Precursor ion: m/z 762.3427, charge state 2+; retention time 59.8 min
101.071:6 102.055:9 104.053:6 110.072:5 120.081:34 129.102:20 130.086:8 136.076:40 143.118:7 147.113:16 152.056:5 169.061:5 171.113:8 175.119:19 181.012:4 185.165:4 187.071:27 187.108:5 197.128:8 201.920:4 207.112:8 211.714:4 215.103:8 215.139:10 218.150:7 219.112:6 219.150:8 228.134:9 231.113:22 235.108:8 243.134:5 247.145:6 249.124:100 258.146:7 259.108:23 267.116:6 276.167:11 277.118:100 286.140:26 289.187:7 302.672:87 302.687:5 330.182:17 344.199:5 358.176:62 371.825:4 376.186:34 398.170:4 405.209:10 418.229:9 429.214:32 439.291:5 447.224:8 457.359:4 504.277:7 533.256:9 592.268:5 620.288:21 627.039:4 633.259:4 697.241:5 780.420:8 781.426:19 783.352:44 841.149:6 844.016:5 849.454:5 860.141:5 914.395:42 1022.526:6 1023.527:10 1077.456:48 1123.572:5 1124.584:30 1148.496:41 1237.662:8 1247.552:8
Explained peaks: 147.11: y1 +K, 218.15: y2 +A, 289.19: y3 +A, 418.23: y4 +E, 533.26: y5 +D, 620.29: y6 +S, 783.35: y7 +Y, 1077.46: y9 +FM(+15.99), 1148.50: y10 +A, 1247.55: y11 +V, 277.12: b2 +Q(+0.98)F, 376.19: b3 +V, 447.22: b4 +A, 129.10: y1-H2O, 130.09: y1-NH3, 259.11: b2-H2O, 358.18: b3-H2O, 429.21: b4-H2O, 102.06: a1, 249.12: a2, 143.12: int VA-CO, 171.11: int VA, 219.11: int AF, 219.15: int FV-CO, 247.15: int FV, 104.05: imm. M, 120.08: imm. F, 136.08: imm. Y
Sequence: Q(+0.98)FVAFM(+15.99)YSDEAAK [very strong]
Mass error: +3.8 ppm | Intensity explained: 58% | Cleavages seen: 10 of 12 | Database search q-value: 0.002 | Residues the ladder does not order: Q1-F2, F5-M6

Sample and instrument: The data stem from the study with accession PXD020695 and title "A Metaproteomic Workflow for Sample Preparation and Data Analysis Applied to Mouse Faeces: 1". Methodological study of metaproteomics on mouse faeces, assessing sample preparation (with or without low speed centrifugation to remove debris) and data analysis strategies such as metagenome-derived versus single-organism databases and one- versus two-step searches. Metaproteome results are compared with metagenome taxonomy and function. Conditions of this sample: organism: mouse gut metagenome; material: faeces. Digestion was done with trypsin. The instrument in this experiment was Q Exactive HF; ions were fragmented by HCD.